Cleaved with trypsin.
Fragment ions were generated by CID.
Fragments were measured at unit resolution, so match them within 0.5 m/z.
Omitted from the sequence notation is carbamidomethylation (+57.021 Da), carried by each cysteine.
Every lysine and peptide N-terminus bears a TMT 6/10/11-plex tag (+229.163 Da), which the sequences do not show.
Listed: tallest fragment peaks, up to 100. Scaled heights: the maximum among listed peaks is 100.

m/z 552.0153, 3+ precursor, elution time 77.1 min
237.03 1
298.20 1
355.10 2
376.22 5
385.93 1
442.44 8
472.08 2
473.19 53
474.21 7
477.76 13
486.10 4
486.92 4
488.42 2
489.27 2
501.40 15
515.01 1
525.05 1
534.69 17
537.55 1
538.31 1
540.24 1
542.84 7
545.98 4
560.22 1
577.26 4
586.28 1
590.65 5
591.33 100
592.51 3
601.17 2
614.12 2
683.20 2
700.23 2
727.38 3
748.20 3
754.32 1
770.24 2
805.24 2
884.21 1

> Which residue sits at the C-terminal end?
It is lysine (K).

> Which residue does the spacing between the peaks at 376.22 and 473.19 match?
The gap is 96.97, which matches proline (P), residue mass 97.05.

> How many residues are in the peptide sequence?
11 amino acid residues.

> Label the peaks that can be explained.
591.33 -> b9^2; 473.19 -> y2; 534.69 -> b8^2; 477.76 -> b7^2; 442.44 -> b6^2 or b2; 474.21 -> y2 iso1; 376.22 -> y1; 545.98 -> precursor-H2O^3

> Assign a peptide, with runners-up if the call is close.
VIAQELANLPK
Conf.: very strong

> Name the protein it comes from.
Receptor-type tyrosine-protein phosphatase N2 (Ptprn2, P80560), residues 103 to 113.

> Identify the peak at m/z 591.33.
m/z 591.33 represents b9^2, namely the first 9 residues (VIAQELANL), charge 2+.

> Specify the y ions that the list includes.
y1 and y2.

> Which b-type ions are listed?
b7, b8 and b9.